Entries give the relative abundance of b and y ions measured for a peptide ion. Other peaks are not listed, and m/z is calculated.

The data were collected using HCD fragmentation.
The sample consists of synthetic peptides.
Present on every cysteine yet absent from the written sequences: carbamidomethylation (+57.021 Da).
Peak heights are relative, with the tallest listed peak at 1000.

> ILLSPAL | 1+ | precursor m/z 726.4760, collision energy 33
203.139 [70] [y2]
227.175 [380] [b2]
300.192 [1000] [y3]
340.259 [140] [b3]
387.224 [290] [y4]
427.292 [110] [b4]
524.344 [10] [b5]
595.381 [40] [b6]

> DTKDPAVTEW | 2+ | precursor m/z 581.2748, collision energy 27
205.097 [1000] [y1]
217.082 [60] [b2]
334.140 [130] [y2]
345.177 [40] [b3]
364.185 [20] [b7++]
414.709 [90] [b8++]
435.187 [170] [y3]
460.204 [230] [b4]
534.256 [30] [y4]
557.257 [30] [b5]
628.294 [260] [b6]
702.346 [50] [y6]
727.362 [770] [b7]
828.410 [340] [b8]
945.468 [110] [y8]
957.452 [780] [b9]

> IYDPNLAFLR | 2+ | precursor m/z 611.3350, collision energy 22
175.119 [30] [y1]
277.155 [490] [b2]
288.203 [30] [y2]
392.182 [620] [b3]
415.748 [350] [y7++]
435.271 [70] [y3]
473.261 [350] [y8++]
506.309 [130] [y4]
554.793 [70] [y9++]
619.393 [40] [y5]
716.361 [50] [b6]
733.436 [40] [y6]
787.398 [30] [b7]
830.488 [950] [y7]
934.467 [10] [b8]
945.515 [1000] [y8]
1108.579 [190] [y9]